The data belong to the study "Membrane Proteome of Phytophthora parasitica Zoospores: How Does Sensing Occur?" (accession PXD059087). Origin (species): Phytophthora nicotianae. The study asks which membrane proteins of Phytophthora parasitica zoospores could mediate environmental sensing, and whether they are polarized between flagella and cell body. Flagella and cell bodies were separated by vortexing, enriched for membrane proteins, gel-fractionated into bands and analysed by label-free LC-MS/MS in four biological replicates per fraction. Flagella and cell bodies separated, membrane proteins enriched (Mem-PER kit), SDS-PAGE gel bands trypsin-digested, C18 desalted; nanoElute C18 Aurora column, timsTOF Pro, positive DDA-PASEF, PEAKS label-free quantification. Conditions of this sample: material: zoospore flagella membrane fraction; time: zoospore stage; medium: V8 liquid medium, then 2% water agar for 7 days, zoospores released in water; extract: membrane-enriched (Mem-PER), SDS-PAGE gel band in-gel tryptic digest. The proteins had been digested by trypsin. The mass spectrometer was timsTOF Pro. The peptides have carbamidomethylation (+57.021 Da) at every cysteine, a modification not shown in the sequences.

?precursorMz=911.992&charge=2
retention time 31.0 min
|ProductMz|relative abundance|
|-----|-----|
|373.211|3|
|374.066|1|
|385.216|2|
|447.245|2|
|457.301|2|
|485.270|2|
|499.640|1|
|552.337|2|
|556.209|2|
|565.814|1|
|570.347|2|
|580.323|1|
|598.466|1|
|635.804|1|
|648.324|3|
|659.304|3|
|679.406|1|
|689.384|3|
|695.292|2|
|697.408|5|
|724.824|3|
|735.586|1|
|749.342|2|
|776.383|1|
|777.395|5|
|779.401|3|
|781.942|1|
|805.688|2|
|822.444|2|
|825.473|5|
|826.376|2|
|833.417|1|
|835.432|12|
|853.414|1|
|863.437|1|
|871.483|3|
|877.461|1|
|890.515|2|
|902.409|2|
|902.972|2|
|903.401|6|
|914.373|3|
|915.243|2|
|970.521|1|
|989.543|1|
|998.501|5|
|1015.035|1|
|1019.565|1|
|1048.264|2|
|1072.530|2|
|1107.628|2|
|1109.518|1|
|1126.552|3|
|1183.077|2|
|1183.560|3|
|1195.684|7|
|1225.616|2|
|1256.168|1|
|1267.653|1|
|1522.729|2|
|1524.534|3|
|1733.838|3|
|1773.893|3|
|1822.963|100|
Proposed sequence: ELLELVQYPVEHPEK 90%
Mods: none | Chemical formula: C84H131N19O26 | Theoretical neutral mass: 1821.9513 Da | Bond coverage: 6 of 14 | Measured neutral mass: 1821.969 Da | Order not fixed by the main ion series: E1-E4, P9-H12, P13-K15
Fragment annotation:
1822.963 prec
835.432 y7
825.473 b7
998.501 y8
697.408 b6
1126.552 y9
373.211 y3
485.270 b4
902.972 prec-H2O++
1225.616 y10
679.406 b6-H2O
1109.518 y9-NH3
970.521 b8-H2O
580.323 b5-H2O